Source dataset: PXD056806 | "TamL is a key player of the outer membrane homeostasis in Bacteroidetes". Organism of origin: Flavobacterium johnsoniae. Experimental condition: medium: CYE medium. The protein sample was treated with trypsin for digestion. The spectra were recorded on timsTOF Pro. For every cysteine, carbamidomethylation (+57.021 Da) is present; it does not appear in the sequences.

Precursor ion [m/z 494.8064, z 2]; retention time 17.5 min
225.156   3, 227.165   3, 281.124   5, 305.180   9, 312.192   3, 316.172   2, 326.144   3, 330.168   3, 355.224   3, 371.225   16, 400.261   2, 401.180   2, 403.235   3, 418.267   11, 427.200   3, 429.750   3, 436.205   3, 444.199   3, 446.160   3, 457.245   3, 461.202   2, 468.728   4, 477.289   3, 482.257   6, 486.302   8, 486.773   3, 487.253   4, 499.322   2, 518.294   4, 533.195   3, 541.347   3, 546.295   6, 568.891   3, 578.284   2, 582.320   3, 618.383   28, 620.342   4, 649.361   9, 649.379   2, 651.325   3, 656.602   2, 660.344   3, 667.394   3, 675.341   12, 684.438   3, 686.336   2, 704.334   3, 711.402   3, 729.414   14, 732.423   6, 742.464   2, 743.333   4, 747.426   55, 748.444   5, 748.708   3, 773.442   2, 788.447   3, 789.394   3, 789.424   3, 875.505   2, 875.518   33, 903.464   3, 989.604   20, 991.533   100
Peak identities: y3+ 305.18, y4+ 418.27, y6+ 618.38, y7+ 747.43, y8+ 875.52, b3+ 371.23, b6+ 684.44, y4-H2O+ 400.26, y5-H2O+ 499.32, y7-H2O+ 729.41, y8-NH3++ 429.75, b2-NH3+ 225.16, b6-NH3+ 667.39, int. ETV 330.17
Putative IDs:
#1 LKETVLGTK [very high]
Elemental formula: C44H81N11O14 | Calculated mass: 987.5964 Da | Precursor mass error: +1.8 ppm | Explained intensity: 39% | Bonds covered: 5 of 8 | Neutral mass: 987.598 Da | Order not fixed by the main ion series: T4-V5, G7-K9